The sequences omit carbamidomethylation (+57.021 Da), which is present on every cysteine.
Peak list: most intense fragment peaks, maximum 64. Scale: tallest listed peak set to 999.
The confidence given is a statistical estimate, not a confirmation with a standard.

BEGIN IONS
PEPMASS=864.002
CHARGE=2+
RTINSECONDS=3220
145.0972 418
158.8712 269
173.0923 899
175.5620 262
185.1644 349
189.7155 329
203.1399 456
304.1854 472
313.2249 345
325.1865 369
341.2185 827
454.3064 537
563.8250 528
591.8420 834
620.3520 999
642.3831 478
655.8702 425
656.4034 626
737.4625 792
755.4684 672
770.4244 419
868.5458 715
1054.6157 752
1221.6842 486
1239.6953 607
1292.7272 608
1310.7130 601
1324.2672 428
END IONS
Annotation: 203.1399 y2; 304.1854 y3; 341.2185 b4; 454.3064 b5; 656.4034 b7; 755.4684 b8; 868.5458 b9; 1054.6157 b11; 1239.6953 b14; 1310.7130 b15; 737.4625 b8-H2O; 1221.6842 b14-H2O; 1292.7272 b15-H2O; 185.1644 a2; 313.2249 a4; 145.0972 int TA-CO; 173.0923 int TA
Candidate: LVGAITTVLADAGGAITAL
Probability: 99%
Alternative assignments: none in contention
Modified residues: none
Elemental formula: C77H135N19O25
Calculated mass: 1725.9877 Da
Share of listed intensity explained: 66%
Protein: NAD-dependent malic enzyme (FEAC_08740, A0A0D8FVY8)
Cleavage: one end was not made by the enzyme

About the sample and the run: Material from Ferrimicrobium acidiphilum DSM 19497 was analysed. Recorded for this sample: strain: DSM 19497; material: cells. The digest was prepared with trypsin. Fragmentation was carried out by HCD, with Orbitrap Fusion as the instrument.